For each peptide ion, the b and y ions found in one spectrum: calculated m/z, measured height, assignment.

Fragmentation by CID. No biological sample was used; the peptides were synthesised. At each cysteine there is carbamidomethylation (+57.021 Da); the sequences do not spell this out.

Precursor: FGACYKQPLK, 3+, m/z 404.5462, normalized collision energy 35
- 147.113 | 1 = y1
- 205.097 | 3 = b2
- 357.250 | 3 = y3
- 468.752 | 4 = y7 2+
- 476.721 | 2 = b8 2+
- 485.308 | 2 = y4
- 504.271 | 17 = y8 2+
- 532.781 | 100 = y9 2+

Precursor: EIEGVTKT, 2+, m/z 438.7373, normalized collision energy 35
- 243.134 | 7 = b2
- 248.160 | 16 = y2
- 317.674 | 9 = y6 2+
- 349.208 | 100 = y3
- 372.177 | 4 = b3
- 379.208 | 18 = b7 2+
- 429.198 | 16 = b4
- 448.277 | 5 = y4
- 505.298 | 30 = y5
- 528.266 | 5 = b5
- 629.314 | 5 = b6
- 634.341 | 21 = y6
- 757.409 | 30 = b7

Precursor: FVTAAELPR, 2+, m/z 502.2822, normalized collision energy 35
- 247.144 | 30 = b2
- 272.172 | 13 = y2
- 348.192 | 9 = b3
- 379.214 | 12 = y7 2+
- 385.256 | 11 = y3
- 419.229 | 6 = b4
- 490.266 | 10 = b5
- 514.298 | 19 = y4
- 585.336 | 27 = y5
- 619.309 | 6 = b6
- 656.373 | 17 = y6
- 732.393 | 10 = b7
- 757.420 | 100 = y7